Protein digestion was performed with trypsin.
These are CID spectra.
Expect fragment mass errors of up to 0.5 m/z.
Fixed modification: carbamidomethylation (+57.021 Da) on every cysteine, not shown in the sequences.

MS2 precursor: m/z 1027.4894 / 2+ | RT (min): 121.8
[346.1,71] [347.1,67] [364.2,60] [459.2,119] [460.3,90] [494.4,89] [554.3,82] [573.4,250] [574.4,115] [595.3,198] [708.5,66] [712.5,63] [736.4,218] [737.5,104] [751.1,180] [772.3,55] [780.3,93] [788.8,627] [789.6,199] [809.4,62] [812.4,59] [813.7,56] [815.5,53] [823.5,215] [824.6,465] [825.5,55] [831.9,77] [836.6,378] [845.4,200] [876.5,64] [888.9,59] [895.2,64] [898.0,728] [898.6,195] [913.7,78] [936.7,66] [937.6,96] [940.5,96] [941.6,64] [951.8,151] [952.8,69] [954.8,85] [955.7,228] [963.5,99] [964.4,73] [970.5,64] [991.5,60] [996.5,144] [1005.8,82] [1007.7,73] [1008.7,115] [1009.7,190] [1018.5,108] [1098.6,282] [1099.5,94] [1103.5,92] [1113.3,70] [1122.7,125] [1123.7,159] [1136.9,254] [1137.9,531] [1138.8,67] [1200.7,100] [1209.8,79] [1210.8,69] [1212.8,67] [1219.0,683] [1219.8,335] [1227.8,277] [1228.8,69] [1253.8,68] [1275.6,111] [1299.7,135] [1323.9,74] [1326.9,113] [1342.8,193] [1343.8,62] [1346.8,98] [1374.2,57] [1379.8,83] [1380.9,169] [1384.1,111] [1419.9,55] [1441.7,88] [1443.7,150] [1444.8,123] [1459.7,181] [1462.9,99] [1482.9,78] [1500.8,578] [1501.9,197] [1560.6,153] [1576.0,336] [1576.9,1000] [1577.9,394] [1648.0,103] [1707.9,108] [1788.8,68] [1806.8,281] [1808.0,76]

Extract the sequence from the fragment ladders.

Neutral mass 2052.964 Da (precursor m/z 1027.4894, 2+).

y ladder as read from the C-terminus, with water plus a proton (19.018) as the base:
y 494.4: +475.4 = a gap of unknown composition
y 595.3: +100.9 = T
y 708.5: +113.2 = L/I
y 836.6: +128.1 = K/Q
y 951.8: +115.2 = D
y 1098.6: +146.8 = F
y 1227.8: +129.2 = E
y 1342.8: +115.0 = D
y 1443.7: +100.9 = T
y 1500.8: +57.1 = G
y 1648.0: +147.2 = F
Last y -> MH+ (whole peptide): 406.0 = a gap of unknown composition

b series | from N-terminus | start H+ (1.007):
b 554.3: +553.3 = a gap of unknown composition
b 712.5: +158.2 = a gap that may be A + S, or G + T (this step gives no order)
b 1103.5: +391.0 = a gap of unknown composition
b 1346.8: +243.3 = a gap that may be D + K/Q, or E + N, or G + W, or R + S (this step gives no order)
b 1459.7: +112.9 = L/I
b 1560.6: +100.9 = T
b 1707.9: +147.3 = F
b 1806.8: +98.9 = V
MH+ minus water minus the last b ion: 229.2 = a gap that may be D + N, or K/Q + T (this step gives no order)

Putting the steps together: <406.0>FGTDEFD(K/Q)LTFV<229.2>. This is not a full sequence. L = Leu or Ile.

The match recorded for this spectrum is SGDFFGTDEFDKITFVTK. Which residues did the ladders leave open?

SGDF accounts for the 406.0 gap (calc. 406.149).
TK accounts for the 229.2 gap (calc. 229.143).
Calculated mass 2052.968 Da; observed 2052.964 Da.

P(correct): 99%
Ions assigned:
494.4 → y4
595.3 → y5
708.5 → y6
836.6 → y7
951.8 → y8
1098.6 → y9
1227.8 → y10
1342.8 → y11
1443.7 → y12
1500.8 → y13
751.1 → y13(2+)
1648.0 → y14
824.6 → y14(2+)
898.0 → y15(2+)
955.7 → y16(2+)
554.3 → b5
712.5 → b7
1103.5 → b10
1346.8 → b12
1459.7 → b13
1560.6 → b14
1707.9 → b15
1806.8 → b16
1209.8 → y10-H2O
1482.9 → y13-H2O
815.5 → y14-H2O(2+)
809.4 → b8-H2O
1441.7 → b13-H2O
1788.8 → b16-H2O
1018.5 → precursor-H2O(2+)
952.8 → y8 iso1
1099.5 → y9 iso1
1228.8 → y10 iso1
1343.8 → y11 iso1
1444.8 → y12 iso1
1501.9 → y13 iso1
1808.0 → b16 iso1